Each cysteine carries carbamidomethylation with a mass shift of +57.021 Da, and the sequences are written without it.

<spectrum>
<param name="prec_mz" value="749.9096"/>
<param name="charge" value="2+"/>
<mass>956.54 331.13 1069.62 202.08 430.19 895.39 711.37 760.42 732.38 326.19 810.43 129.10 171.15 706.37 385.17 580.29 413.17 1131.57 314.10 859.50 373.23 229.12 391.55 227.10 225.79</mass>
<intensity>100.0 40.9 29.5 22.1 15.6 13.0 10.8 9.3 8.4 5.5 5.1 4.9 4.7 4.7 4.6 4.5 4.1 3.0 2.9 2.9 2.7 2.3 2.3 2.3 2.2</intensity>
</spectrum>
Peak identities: y7+ 760.42, y8+ +V 859.50, y9+ +P 956.54, y10+ +L 1069.62, b2+ +SN 202.08, b3+ +E 331.13, b4+ +V 430.19, y1-H2O+ 129.10, b3-NH3+ 314.10, b4-NH3+ 413.17, internal EV 229.12
Possible sequences:
1) SNEVLPVGQSELVK, 90%
Formula: C65H111N17O23; Calculated mass: 1497.8039 Da; Mass error: +0.5 ppm; Intensity explained: 76%; Bond coverage: 6 of 13; Neutral mass: 1497.805 Da; Residues whose order the peaks leave open: S1-N2, G8-K14

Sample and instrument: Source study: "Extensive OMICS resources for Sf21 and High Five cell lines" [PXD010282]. Species listed for the study: Spodoptera frugiperda and Trichoplusia ni. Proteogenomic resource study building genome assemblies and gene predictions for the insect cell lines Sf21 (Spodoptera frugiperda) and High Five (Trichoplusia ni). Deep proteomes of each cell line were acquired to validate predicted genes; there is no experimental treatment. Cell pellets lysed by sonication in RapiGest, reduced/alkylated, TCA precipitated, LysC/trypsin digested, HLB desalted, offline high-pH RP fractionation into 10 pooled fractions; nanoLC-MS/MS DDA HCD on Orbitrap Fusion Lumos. Conditions of this sample: strain: High Five; material: cells; extract: tryptic peptides, high pH reversed-phase prefractionated; method: MaxQuant Andromeda peak list, HCD FTMS. The sample was digested using trypsin. Multiply charged fragments may be listed at their singly charged m/z, since the data were charge-deconvoluted.